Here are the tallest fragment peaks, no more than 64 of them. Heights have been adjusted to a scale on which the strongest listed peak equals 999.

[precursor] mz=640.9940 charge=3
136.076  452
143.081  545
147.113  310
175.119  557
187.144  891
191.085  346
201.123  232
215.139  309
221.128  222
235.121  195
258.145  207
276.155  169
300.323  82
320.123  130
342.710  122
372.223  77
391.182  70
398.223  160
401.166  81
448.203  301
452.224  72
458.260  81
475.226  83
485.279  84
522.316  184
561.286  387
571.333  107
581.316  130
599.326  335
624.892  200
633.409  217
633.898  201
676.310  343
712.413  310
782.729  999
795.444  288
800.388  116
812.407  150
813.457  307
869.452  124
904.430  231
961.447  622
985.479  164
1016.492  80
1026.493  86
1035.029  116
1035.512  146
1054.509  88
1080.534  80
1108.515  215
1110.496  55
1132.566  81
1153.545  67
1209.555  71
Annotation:
  147.113 y1
  258.145 y2-H2O
  276.155 y2
  320.123 int. FGD
  391.182 y3
  398.223 b8-H2O++
  401.166 int. GDLD
  448.203 y4
  561.286 y5
  571.333 a6
  581.316 b6-H2O
  599.326 b6
  676.310 y6
  712.413 b7
  795.444 b8-H2O
  813.457 b8
  904.430 y8
  961.447 y9
  1108.515 y10
  1132.566 b11
  1209.555 y11
Best match: IGRNGTLTFGDLDIGDEK
Confidence in the match: high, 99%
PTMs: none | Formula: C82H133N23O30 | Monoisotopic mass: 1919.9589 Da | Mass error: +0.7 ppm | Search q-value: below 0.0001 | Source protein: Mitotic deacetylase associated SANT domain protein (Mideas, E9Q2I4) | Location: 872-889 | Organism: Mus musculus | Precursor neutral mass: 1919.960 Da | Stretches of unproven order: I1-T6

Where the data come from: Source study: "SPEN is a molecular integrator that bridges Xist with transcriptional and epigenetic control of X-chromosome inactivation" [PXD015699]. Derived from Mus musculus. Sample details: material: nuclear extract; extract: GFP-trap immunoprecipitate. The peptides result from digestion with trypsin. The spectra come from Q Exactive HF-X, and fragmentation was by HCD.